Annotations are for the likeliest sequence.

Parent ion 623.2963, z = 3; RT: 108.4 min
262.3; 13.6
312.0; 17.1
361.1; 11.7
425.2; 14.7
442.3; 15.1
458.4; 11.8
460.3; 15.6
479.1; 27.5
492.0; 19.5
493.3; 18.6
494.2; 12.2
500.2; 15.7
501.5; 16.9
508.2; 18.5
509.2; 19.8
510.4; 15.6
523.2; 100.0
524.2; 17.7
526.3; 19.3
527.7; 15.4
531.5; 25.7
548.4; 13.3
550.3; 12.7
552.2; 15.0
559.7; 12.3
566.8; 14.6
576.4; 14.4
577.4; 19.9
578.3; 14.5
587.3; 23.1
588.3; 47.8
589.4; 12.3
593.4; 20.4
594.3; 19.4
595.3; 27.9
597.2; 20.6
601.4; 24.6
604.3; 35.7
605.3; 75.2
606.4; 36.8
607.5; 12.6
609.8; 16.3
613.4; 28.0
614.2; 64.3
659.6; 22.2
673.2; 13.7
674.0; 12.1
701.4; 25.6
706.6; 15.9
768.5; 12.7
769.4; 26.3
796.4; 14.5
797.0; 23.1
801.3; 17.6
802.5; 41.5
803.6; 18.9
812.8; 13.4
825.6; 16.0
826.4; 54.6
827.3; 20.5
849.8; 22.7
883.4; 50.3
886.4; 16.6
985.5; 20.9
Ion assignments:
- 523.2: y4
- 769.4: y6 +FV
- 826.4: y7 +G
- 883.4: y8 +G
- 442.3: y8²⁺
- 492.0: y9²⁺ +V
- 796.4: y15²⁺
- 886.4: b8
- 985.5: b9 +V
- 550.3: b11²⁺ +GG
- 604.3: y5-H2O
- 605.3: y5-NH3
- 262.3: y2 or y4²⁺
- 493.3: b9²⁺ or y14³⁺
- 524.2: y4 iso1
- 606.4: y5-NH3 iso1
- 827.3: y7 iso1
Ranked matches:
  YINGHSDVVGGFVC(+57.02)TSR (confident)
PTMs: carbamidomethylation on C14 | Elemental formula: C80H122N24O26S | Calculated monoisotopic mass: 1866.8683 Da | Precursor mass error: -0.6 ppm | Matched intensity: 37% | Bonds covered: 6 of 16 | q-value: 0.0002 | Stretches of unproven order: Y1-I2, N3-V8, F12-V13, C14-R17

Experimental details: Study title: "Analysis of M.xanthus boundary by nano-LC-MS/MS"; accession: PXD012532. Sampled organism(s): Myxococcus xanthus DK 1622. Sample conditions: strain: DK1622; material: colony cells from interaction zone; medium: CTT agar (1.5%); pairing: wild type with wild type (non-boundary); genotype: wild type. The peptides come from proteins digested with trypsin. The measurements used LTQ Orbitrap Velos as the mass spectrometer and CID for fragmentation. Fragment tolerance: 0.5 m/z.